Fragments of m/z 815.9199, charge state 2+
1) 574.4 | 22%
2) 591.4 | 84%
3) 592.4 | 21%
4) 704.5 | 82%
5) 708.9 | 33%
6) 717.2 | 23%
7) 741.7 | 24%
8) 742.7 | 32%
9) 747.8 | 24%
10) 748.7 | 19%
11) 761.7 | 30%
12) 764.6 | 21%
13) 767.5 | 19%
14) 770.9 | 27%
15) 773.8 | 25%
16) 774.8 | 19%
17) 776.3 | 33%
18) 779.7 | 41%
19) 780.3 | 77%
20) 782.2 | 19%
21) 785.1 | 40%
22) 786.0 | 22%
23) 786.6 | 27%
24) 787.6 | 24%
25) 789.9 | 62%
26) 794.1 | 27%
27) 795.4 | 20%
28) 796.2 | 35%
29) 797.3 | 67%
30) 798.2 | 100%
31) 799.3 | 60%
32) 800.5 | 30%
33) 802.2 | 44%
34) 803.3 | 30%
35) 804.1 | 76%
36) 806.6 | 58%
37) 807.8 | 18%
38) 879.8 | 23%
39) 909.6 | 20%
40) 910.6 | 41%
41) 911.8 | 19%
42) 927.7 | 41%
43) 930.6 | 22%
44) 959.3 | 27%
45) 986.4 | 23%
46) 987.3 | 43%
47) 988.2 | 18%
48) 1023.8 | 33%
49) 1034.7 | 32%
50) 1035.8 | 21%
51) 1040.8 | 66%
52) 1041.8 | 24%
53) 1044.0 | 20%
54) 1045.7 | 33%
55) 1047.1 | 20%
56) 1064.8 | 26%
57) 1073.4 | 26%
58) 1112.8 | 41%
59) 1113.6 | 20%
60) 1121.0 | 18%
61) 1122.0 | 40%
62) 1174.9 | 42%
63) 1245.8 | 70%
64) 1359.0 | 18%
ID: NSALAEDLLINSNEK
Reliability: secure, 99%
Not ruled out: none in contention
Mods: none | Molecular formula: C68H115N19O27 | Precursor mass error: +2.6 ppm | Explained intensity: 24% | Bonds covered: 7 of 14 | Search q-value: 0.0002
Identified fragments:
| m/z | ion |
|---|---|
| 591.4 | y5 |
| 704.5 | y6 |
| 930.6 | y8 |
| 1045.7 | y9 |
| 1174.9 | y10 |
| 1245.8 | y11 |
| 1359.0 | y12 |
| 927.7 | b9 |
| 1040.8 | b10 |
| 574.4 | y5-NH3 |
| 909.6 | b9-H2O |
| 592.4 | y5 13C |
| 1041.8 | b10 13C |

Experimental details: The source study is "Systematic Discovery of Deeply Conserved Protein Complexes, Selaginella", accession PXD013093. The biological source of the sample is Selaginella moellendorffii. Sample conditions: run type: fraction series; material: green tissue; extract: native protein extract, size exclusion chromatography; fraction: SEC fraction 12. enzyme=trypsin. Recorded on Orbitrap Fusion Lumos. Fragment m/z values are accurate only to about 0.5.